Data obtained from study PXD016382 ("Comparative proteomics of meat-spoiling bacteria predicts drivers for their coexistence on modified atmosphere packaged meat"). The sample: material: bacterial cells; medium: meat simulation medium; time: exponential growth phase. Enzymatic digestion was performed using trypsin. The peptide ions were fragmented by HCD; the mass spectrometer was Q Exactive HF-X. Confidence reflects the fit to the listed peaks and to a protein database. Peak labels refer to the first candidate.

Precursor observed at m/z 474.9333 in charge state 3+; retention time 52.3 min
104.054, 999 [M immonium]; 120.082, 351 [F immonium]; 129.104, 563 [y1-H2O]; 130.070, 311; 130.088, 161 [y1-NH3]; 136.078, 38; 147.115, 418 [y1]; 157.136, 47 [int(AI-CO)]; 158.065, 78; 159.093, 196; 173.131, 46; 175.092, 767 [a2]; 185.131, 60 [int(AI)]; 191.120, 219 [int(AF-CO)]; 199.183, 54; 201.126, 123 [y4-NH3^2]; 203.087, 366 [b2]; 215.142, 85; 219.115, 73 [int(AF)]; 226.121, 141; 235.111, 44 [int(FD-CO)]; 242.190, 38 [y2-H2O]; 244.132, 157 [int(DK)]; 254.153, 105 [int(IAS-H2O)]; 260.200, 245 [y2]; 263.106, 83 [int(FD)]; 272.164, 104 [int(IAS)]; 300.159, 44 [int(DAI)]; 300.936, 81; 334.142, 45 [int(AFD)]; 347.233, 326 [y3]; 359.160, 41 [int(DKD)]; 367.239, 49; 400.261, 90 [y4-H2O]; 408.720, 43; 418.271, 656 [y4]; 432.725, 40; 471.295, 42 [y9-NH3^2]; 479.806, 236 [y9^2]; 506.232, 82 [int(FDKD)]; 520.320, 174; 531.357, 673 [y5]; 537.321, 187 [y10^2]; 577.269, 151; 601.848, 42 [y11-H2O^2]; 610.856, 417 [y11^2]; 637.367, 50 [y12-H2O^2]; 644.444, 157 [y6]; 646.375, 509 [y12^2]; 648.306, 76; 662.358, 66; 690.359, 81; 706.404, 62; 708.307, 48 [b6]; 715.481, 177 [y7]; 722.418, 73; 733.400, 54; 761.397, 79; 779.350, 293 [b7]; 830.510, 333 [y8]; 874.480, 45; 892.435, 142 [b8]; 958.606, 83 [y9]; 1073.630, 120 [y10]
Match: MAFDKDAIIASLK (99%)
Modifications: none | Error: +13.5 ppm | Share of listed intensity explained: 83% | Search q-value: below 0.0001 | Precursor neutral mass: 1421.778 Da | Order not shown by the fragments: none